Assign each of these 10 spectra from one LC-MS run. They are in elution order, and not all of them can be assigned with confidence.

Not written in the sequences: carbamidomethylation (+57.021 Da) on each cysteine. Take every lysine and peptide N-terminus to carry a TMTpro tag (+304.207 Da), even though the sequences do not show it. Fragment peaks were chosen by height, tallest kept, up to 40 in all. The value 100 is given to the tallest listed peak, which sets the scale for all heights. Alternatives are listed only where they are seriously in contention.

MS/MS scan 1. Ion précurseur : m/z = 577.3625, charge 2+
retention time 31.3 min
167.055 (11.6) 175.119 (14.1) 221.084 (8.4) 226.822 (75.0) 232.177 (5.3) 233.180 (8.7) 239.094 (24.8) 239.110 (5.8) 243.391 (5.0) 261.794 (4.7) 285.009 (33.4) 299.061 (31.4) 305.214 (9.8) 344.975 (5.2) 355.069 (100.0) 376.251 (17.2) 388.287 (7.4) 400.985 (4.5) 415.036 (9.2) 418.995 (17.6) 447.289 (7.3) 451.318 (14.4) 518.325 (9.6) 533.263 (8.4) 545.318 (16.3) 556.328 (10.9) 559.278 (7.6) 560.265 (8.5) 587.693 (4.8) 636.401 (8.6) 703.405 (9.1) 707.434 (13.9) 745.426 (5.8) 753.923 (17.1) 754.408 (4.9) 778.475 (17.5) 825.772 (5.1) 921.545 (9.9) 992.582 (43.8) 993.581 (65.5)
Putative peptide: AAAGAGK - very likely
Modifications: only the fixed ones | Calculated monoisotopic mass: 1152.7112 Da | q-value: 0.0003
Identified fragments:
cleaved tag	305.214
b1	376.251
b2	447.289
y1	451.318
b3	518.325
y4	636.401
b6	703.405
y5	707.434
y6	778.475

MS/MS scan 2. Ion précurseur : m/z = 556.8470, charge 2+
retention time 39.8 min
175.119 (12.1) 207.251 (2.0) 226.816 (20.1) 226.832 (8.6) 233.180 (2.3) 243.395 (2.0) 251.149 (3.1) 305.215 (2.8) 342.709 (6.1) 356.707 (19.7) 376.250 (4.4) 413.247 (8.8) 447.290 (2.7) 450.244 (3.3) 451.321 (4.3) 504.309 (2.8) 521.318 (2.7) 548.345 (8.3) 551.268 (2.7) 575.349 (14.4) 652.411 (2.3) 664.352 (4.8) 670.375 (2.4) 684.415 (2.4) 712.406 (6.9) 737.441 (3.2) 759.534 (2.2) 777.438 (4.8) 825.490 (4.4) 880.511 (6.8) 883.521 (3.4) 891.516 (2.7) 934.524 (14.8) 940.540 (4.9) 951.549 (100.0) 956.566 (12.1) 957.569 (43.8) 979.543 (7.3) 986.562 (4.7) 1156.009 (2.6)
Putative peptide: AAGAHLLR - near certain
Modifications: only the fixed ones | Calculated monoisotopic mass: 1111.6787 Da | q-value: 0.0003 | Source protein: 3-deoxy-7-phosphoheptalonate synthase/chorismate mutase (aroAG, Q6MHQ5) | Protein's organism: Bdellovibrio bacteriovorus
Identified fragments:
y1	175.119
cleaved tag	305.215
b5²⁺	356.707
b1	376.250
b6²⁺	413.247
b2	447.290
b3	504.309
y4-NH3	521.318
b4	575.349
a5	684.415
b5	712.406
y7	737.441
b6	825.490

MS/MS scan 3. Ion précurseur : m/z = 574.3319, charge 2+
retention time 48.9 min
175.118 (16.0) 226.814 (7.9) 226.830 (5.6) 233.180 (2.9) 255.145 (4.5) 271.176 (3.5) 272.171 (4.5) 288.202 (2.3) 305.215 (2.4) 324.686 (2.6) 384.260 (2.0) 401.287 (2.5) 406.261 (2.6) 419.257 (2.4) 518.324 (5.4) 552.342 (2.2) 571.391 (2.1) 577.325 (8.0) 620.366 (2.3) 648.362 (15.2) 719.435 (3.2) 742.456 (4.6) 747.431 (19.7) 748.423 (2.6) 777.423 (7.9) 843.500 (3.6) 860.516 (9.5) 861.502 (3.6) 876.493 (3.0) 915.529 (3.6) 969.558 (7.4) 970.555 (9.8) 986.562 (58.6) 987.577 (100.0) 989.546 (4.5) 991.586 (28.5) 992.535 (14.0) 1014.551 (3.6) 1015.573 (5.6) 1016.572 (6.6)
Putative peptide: NVMQVPR - very likely
Modifications: only the fixed ones | Calculated monoisotopic mass: 1146.6504 Da | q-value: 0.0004 | Source protein: Large ribosomal subunit protein uL5 (rplE, Q6MJ25) | Protein's organism: Bdellovibrio bacteriovorus
Identified fragments:
y1	175.118
y2-NH3	255.145
y2	272.171
cleaved tag	305.215
b1	419.257
b2	518.324
b4	777.423
b5	876.493

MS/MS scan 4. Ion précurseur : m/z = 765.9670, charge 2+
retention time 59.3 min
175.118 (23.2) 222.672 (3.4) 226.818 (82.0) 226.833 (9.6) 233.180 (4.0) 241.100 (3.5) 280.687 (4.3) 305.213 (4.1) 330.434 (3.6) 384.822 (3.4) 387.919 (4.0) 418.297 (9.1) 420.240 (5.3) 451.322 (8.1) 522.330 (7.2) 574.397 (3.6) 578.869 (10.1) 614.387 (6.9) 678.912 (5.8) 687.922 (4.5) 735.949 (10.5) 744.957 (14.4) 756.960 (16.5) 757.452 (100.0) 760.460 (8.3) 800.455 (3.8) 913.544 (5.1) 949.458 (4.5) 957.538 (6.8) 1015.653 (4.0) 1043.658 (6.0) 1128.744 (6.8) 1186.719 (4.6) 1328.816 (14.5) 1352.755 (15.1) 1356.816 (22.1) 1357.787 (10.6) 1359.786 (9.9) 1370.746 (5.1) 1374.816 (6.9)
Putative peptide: LRGEGLIIAER - near certain
Modifications: only the fixed ones | Calculated monoisotopic mass: 1529.9214 Da | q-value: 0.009 | Source protein: ABC-type transporter involved in lipoprotein release (lolE, Q6MIL7) | Protein's organism: Bdellovibrio bacteriovorus
Identified fragments:
y1	175.118
cleaved tag	305.213
b1	418.297
b7²⁺	522.330
b2	574.397
b8²⁺	578.869
b9²⁺	614.387
b10²⁺	678.912
precursor-H2O²⁺	756.960
precursor-NH3²⁺	757.452
b4	760.460
b5-NH3	800.455
b6-NH3	913.544
y9	957.538
a7	1015.653
b7	1043.658
a10	1328.816
b10	1356.816

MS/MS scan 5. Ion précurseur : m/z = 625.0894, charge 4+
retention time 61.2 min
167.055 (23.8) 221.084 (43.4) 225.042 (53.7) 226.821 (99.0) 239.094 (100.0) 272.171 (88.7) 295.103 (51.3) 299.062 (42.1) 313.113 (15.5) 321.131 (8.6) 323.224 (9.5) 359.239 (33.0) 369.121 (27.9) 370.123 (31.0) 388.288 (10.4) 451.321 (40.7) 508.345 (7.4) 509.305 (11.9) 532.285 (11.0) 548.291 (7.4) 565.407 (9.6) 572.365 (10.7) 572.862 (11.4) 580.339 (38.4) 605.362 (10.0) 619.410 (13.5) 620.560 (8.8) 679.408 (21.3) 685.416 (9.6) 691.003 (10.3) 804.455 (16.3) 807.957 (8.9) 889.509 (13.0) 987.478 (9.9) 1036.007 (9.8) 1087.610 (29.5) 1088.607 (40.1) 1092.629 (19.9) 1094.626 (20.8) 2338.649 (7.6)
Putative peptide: TQAAQYIAANPGEVCPAK - toss-up
Identified fragments:
y1	451.321
b3	605.362
y3	619.410
b5	804.455

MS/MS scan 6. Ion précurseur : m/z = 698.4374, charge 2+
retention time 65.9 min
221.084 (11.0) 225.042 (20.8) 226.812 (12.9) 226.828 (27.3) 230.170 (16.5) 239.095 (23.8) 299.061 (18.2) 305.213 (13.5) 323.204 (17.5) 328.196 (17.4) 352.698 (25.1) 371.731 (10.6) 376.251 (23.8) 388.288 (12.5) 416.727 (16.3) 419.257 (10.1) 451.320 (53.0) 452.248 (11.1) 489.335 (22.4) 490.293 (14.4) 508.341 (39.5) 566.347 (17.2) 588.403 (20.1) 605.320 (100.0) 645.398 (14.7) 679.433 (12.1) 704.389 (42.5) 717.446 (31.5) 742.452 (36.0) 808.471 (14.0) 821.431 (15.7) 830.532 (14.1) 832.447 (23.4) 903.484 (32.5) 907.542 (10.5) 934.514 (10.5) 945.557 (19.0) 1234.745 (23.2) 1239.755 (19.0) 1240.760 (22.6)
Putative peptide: ALVEIDK - near certain
Modifications: only the fixed ones | Calculated monoisotopic mass: 1394.8630 Da | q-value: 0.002 | Source protein: Uncharacterized protein (Bd3018, Q6MIX7) | Protein's organism: Bdellovibrio bacteriovorus
Identified fragments:
cleaved tag	305.213
b1	376.251
y1	451.320
b2	489.335
y2	566.347
b3	588.403
y3	679.433
b4	717.446
y4	808.471
b5	830.532
y5	907.542
b6	945.557
Looks chimeric with: NADVQAIISADKDVPHGK (4+), giving b2 490.293, y2 508.341, b3 605.320, y3 645.398, b4 704.389, y4 742.452, b5 832.447, b6 903.484

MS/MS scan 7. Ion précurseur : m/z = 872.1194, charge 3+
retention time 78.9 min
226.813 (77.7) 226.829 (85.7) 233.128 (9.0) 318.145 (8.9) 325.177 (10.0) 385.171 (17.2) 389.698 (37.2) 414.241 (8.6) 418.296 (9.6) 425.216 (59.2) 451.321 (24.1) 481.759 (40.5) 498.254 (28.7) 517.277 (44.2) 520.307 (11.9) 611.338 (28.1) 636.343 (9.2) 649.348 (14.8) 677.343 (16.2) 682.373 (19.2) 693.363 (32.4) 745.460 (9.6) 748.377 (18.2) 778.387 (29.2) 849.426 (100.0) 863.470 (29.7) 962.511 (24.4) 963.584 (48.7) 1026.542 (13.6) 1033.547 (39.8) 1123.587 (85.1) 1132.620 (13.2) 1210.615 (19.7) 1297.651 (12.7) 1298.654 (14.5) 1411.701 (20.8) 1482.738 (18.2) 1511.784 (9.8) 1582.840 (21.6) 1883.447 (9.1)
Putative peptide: NTEEALAVANSSPYGLGGGVFTR - near certain
Modifications: only the fixed ones | Calculated monoisotopic mass: 2613.3359 Da | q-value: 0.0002 | Source protein: Succinate-semialdehyde dehydrogenase (NADP+) (gabD, Q6MLS9) | Protein's organism: Bdellovibrio bacteriovorus
Identified fragments:
int PYG	318.145
b2	520.307
y6	636.343
b3	649.348
y7	693.363
b4	778.387
b5	849.426
y9	863.470
b6	962.511
y10	1026.542
b7	1033.547
y11	1123.587
b8	1132.620
y12	1210.615
y13	1297.651
y13 isotope	1298.654
y14	1411.701
y15	1482.738

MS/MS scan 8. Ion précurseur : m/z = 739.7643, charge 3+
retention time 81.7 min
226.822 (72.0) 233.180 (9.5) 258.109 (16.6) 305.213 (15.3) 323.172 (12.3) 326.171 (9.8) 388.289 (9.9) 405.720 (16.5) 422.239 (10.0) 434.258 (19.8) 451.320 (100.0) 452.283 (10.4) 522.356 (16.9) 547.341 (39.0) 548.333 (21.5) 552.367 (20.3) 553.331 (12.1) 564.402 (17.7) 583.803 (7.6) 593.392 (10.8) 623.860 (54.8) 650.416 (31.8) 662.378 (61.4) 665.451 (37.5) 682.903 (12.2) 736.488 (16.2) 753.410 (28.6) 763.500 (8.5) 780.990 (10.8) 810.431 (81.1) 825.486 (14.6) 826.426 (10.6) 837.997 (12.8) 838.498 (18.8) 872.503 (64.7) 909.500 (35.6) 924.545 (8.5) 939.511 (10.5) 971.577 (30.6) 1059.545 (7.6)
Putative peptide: EIPLDVPPQVCITK - near certain
Modifications: only the fixed ones | Calculated monoisotopic mass: 2216.2736 Da | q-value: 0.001 | Source protein: Putative membrane protein with protease subunit (Bd2675, Q6MJU3) | Protein's organism: Bdellovibrio bacteriovorus
Identified fragments:
cleaved tag	305.213
int PPQ	323.172
int PLD	326.171
int VPPQ	422.239
b1	434.258
y1	451.320
b2	547.341
y2	552.367
y8²⁺	623.860
y3	665.451
y4	825.486
b5	872.503
y5	924.545
b6	971.577

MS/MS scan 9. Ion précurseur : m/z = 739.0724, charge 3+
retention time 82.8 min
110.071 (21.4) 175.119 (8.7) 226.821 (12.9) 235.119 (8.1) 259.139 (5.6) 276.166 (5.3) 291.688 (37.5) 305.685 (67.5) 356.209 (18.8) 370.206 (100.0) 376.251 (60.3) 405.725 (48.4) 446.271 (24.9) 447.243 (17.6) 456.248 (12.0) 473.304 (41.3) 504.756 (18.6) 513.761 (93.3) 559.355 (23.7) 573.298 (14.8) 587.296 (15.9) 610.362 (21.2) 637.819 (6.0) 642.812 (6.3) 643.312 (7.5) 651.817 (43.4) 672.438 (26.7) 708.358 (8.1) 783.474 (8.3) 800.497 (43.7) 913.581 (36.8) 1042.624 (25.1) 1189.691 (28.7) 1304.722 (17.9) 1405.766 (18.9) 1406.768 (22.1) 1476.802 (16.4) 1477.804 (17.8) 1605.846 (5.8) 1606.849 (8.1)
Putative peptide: APHEATDFEIQLLGITR - near certain
Modifications: only the fixed ones | Calculated monoisotopic mass: 2214.1969 Da | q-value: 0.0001 | Source protein: protein-secreting ATPase (Bd1596, Q6MMN0) | Protein's organism: Bdellovibrio bacteriovorus
Identified fragments:
immonium H	110.071
y1	175.119
int PH	235.119
y2-NH3	259.139
y2	276.166
b3²⁺	305.685
b4²⁺	370.206
b1	376.251
b5²⁺	405.725
y4	446.271
b6-H2O²⁺	447.243
b6²⁺	456.248
b2	473.304
b7-H2O²⁺	504.756
b7²⁺	513.761
y5	559.355
b8²⁺	587.296
b3	610.362
b9-H2O²⁺	642.812
b9-H2O²⁺ isotope	643.312
b9²⁺	651.817
y6	672.438
b10²⁺	708.358
y7-NH3	783.474
y7	800.497
y8	913.581
y9	1042.624
y10	1189.691
y11	1304.722
y12	1405.766
y12 isotope	1406.768
y13	1476.802
y13 isotope	1477.804
y14	1605.846
y14 isotope	1606.849

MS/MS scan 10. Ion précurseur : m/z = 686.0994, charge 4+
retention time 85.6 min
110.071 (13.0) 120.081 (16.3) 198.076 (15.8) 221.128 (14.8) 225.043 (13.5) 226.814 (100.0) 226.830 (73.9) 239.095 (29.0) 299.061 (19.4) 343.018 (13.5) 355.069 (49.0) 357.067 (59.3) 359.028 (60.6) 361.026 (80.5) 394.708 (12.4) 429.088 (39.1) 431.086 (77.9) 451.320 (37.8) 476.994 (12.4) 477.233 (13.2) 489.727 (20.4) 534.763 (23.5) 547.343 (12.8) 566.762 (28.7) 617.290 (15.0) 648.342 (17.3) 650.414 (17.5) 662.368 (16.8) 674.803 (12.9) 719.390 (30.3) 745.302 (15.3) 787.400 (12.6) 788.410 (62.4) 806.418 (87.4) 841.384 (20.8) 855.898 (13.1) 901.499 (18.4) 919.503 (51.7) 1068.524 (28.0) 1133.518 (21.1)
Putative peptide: IEDGSLITFLDTPGHEAFTAM[Oxidation]R - toss-up; or LEDGSLITFLDTPGHEAFTAM[Oxidation]R - long shot
The I/L forms fit the peaks equally well.
Identified fragments, assuming the first:
immonium H	110.071
immonium F	120.081
int TFLD	477.233
y8²⁺	489.727
y10-CH4SO²⁺	534.763
b2	547.343
y10²⁺	566.762
y11²⁺	617.290
y6-CH4SO	648.342
b3	662.368
y12²⁺	674.803
b4	719.390
b5-H2O	788.410
b5	806.418
y7	841.384
b6-H2O	901.499
b6	919.503
y10-CH4SO	1068.524

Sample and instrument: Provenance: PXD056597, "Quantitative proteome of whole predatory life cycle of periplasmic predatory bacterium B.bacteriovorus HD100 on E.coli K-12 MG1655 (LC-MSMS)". Derived from Bdellovibrio bacteriovorus HD100. Proteins were proteolysed with trypsin. Spectra from Orbitrap Fusion Lumos.